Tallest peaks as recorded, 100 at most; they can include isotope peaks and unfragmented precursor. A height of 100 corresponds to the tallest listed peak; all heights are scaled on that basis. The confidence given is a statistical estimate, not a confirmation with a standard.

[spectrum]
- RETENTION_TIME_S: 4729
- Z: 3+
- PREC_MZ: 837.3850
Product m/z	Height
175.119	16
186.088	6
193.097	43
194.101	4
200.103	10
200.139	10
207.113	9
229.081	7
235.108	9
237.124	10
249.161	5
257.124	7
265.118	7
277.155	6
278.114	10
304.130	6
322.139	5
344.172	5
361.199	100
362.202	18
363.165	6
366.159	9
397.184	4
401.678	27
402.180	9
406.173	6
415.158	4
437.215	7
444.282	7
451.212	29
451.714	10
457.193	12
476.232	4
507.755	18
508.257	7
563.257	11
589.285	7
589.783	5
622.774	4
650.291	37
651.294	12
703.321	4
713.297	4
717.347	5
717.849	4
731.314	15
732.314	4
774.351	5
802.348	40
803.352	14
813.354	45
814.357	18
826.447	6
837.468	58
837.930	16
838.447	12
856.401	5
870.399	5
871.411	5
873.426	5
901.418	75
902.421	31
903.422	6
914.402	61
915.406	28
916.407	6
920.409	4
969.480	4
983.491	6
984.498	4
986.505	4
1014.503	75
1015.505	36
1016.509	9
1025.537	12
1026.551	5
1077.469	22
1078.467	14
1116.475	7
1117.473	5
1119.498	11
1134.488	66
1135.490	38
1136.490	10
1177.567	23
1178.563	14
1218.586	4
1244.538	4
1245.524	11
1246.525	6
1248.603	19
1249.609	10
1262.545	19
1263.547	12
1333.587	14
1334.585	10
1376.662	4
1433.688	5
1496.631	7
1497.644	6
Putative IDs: {"[Carbamidomethyl]-YGQSTHAVIYAQGYTYSSDWR": "55%"}
Observed mass: 2509.133 Da
Ion assignments: y1+ = 175.119, internal-GQ = 186.088, a1+ = 193.097, a1+ isotope = 194.101, internal-AQ = 200.103, internal-YA-CO = 207.113, internal-YA = 235.108, internal-YT-CO = 237.124, internal-IY-CO = 249.161, internal-AQG = 257.124, internal-YT = 265.118, internal-IY = 277.155, b2+ = 278.114, internal-GYT-H2O = 304.130, internal-GYT = 322.139, y2-NH3+ = 344.172, y2+ = 361.199, y2+ isotope = 362.202, internal-YAQ = 363.165, b6++ = 366.159, internal-STHA = 397.184, b7++ = 401.678, b7++ isotope = 402.180, b3+ = 406.173, b8++ = 451.212, b8++ isotope = 451.714, b9++ = 507.755, b9++ isotope = 508.257, y4+ = 563.257, b10++ = 589.285, b10++ isotope = 589.783, y10-H2O++ = 622.774, y5+ = 650.291, y5+ isotope = 651.294, a6+ = 703.321, b6-H2O+ = 713.297, b13++ = 717.347, b13++ isotope = 717.849, b6+ = 731.314, b6+ isotope = 732.314, a7+ = 774.351, b7+ = 802.348, b7+ isotope = 803.352, y6+ = 813.354, y6+ isotope = 814.357, a8+ = 873.426, b8+ = 901.418, b8+ isotope = 902.421, b8+ 2nd isotope = 903.422, y7+ = 914.402, y7+ isotope = 915.406, y7+ 2nd isotope = 916.407, a9+ = 986.505, b9+ = 1014.503, b9+ isotope = 1015.505, b9+ 2nd isotope = 1016.509, y8+ = 1077.469, y8+ isotope = 1078.467, y9-H2O+ = 1116.475, y9-H2O+ isotope = 1117.473, y9+ = 1134.488, y9+ isotope = 1135.490, y9+ 2nd isotope = 1136.490, b10+ = 1177.567, b10+ isotope = 1178.563, y10-H2O+ = 1244.538, y10-NH3+ = 1245.524, y10-NH3+ isotope = 1246.525, b11+ = 1248.603, b11+ isotope = 1249.609, y10+ = 1262.545, y10+ isotope = 1263.547, y11+ = 1333.587, y11+ isotope = 1334.585, b12+ = 1376.662, b13+ = 1433.688

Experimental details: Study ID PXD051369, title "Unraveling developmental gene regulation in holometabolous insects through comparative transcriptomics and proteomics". Organism: Bombyx mori. Sample conditions: material: whole animal; time: egg, freshly laid (white); stage: egg. Protease: trypsin. Acquired on Orbitrap Exploris 480 with HCD.